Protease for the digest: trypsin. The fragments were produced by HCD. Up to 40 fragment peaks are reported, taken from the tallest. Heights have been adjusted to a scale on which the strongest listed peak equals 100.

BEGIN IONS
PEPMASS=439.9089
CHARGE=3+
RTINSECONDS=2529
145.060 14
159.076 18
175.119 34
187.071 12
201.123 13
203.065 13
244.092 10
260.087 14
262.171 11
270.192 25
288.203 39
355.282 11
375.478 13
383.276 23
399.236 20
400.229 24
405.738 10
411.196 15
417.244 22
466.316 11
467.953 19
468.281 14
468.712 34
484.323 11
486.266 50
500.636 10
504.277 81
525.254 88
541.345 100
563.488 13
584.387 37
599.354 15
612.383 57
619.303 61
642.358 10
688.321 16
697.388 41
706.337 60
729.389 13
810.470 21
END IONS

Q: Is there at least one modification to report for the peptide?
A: No, none.

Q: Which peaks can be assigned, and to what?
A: 175.119 (y1 +R), 288.203 (y2 +L), 417.244 (y3 +E), 504.277 (y4 +S), 619.303 (y5 +D), 706.337 (y6 +S), 270.192 (b2 +RL), 383.276 (b3 +I), 484.323 (b4 +T), 541.345 (b5 +G), 612.383 (b6 +A), 399.236 (y3-18), 486.266 (y4-18), 688.321 (y6-18), 466.316 (b4-18), 262.171 (b5-18^2), 355.282 (a3), 584.387 (a6), 159.076 (int(TG)), 203.065 (int(SD))

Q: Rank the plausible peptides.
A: RLITGASDSELR
Conf.: 0.99

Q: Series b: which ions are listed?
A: b2, b3, b4, b5 and b6.

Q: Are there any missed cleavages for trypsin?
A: 1 found, after R1.

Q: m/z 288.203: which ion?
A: The ion y2 gives the peak at m/z 288.203; it corresponds to the last 2 residues (LR), charge 1+.

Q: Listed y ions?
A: y1, y2, y3, y4, y5 and y6.